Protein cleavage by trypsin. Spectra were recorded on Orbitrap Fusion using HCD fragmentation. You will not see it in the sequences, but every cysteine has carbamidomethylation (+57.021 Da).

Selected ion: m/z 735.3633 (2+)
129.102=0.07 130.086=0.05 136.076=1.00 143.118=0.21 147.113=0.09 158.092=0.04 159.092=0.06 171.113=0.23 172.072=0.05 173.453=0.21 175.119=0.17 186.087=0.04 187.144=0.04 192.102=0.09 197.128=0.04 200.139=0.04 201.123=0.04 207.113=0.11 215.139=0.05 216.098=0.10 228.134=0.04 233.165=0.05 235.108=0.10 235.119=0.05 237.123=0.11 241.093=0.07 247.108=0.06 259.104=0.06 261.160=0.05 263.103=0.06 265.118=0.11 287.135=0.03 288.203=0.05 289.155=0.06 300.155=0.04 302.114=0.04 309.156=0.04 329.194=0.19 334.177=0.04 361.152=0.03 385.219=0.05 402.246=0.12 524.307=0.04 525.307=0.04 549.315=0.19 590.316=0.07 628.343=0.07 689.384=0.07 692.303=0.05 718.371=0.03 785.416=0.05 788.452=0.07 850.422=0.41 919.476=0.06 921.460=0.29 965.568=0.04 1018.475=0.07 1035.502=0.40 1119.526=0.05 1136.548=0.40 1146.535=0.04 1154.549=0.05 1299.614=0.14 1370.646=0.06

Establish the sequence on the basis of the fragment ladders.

The 2+ precursor ion, m/z 735.3633, has neutral mass 1468.712 Da.

We read the y series from the C-terminus, starting from water plus a proton (19.018):
y1 175.119: +156.101 = R
y2 288.203: +113.084 = L/I
y3 402.246: +114.043 = N
y4 549.315: +147.069 = F
y6 850.422: +301.107 = a gap, perhaps D + W
y7 921.460: +71.038 = A
y8 1035.502: +114.042 = N
y9 1136.548: +101.046 = T
y10 1299.614: +163.066 = Y
y11 1370.646: +71.032 = A
From the final y ion to the whole peptide (MH+): 99.07 = V

b ions in order from the N-terminus, measured from a proton (1.007):
b2 171.113: +170.106 = a gap, perhaps A + V, or G + L/I
b3 334.177: +163.064 = Y

Reading, N- to C-terminus: VAYTNA<301.107>FNLR (unresolved stretches are given as masses). L = Leu or Ile.

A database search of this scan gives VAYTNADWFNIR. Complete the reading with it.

DW accounts for the 301.107 gap (calc. 301.106).
Its calculated mass is 1468.710 Da, and the precursor gives 1468.712.

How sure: almost certain, 99%
Peak identities: y1 = 175.12, y2 = 288.20, y3 = 402.25, y4 = 549.32, y6 = 850.42, y7 = 921.46, y8 = 1035.50, y9 = 1136.55, y10 = 1299.61, y11 = 1370.65, b2 = 171.11, b3 = 334.18, y1-NH3 = 158.09, y3-NH3 = 385.22, y5-NH3 = 718.37, y8-NH3 = 1018.48, y9-NH3 = 1119.53, a2 = 143.12, internal NA = 186.09, internal NI-CO = 200.14, internal AY-CO = 207.11, internal TN = 216.10, internal NI = 228.13, internal AY = 235.11, internal YT-CO = 237.12, internal YT-H2O = 247.11, internal YT = 265.12, internal TNA = 287.14, internal DW = 302.11, imm(Y) = 136.08, imm(W) = 159.09